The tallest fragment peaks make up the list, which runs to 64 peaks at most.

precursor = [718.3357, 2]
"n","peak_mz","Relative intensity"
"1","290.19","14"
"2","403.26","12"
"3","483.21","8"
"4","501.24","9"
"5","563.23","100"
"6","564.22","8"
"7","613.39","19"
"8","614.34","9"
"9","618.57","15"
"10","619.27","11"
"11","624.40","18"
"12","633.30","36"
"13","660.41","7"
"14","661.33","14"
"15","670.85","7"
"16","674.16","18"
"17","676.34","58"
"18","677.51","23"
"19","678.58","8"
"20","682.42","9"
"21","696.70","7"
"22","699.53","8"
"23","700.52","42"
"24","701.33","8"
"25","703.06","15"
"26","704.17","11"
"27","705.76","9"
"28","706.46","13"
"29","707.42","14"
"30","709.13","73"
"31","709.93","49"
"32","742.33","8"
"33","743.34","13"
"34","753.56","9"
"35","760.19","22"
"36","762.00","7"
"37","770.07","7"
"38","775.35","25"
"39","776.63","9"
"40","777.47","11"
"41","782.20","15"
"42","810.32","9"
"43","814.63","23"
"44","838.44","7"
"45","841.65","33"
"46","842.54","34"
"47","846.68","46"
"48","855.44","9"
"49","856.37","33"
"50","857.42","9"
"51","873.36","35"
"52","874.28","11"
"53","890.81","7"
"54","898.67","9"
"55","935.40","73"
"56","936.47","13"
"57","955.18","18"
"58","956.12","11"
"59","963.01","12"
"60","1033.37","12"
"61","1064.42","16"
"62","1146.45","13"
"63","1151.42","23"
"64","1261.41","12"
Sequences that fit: {"GLNSEC[+57.0215]VIC[+57.0215]LDR": 0.99}
Modifications: carbamidomethylation on C6 and carbamidomethylation on C9
Molecular formula: C57H98N18O21S2
Theoretical neutral mass: 1434.6595 Da
Precursor error: -1.9 ppm
Bond coverage: 10 of 11
Matched peaks: y2 at 290.19 | y3 at 403.26 | b5-H2O at 483.21 | b5 at 501.24 | y4 at 563.23 | y4 iso1 at 564.22 | y10++ at 633.30 | b6 at 661.33 | y5 at 676.34 | y5 iso1 at 677.51 | parent-H2O++ at 709.13 | b7-H2O at 742.33 | b7-NH3 at 743.34 | b7 at 760.19 | y6 at 775.35 | b8-H2O at 855.44 | b8-NH3 at 856.37 | b8-NH3 iso1 at 857.42 | b8 at 873.36 | b8 iso1 at 874.28 | y7 at 935.40 | y7 iso1 at 936.47 | b9 at 1033.37 | y8 at 1064.42 | b10 at 1146.45 | y9 at 1151.42 | b11 at 1261.41

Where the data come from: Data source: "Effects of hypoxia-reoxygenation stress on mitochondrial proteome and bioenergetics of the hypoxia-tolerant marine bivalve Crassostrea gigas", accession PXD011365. Organism(s): Magallana gigas. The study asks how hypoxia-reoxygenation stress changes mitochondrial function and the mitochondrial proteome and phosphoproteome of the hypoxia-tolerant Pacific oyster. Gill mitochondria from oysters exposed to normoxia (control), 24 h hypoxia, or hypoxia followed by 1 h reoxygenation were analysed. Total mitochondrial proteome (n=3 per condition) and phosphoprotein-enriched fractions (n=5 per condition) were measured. Digestion enzyme: trypsin. Fragment masses are of low resolution, good to about 0.5 m/z.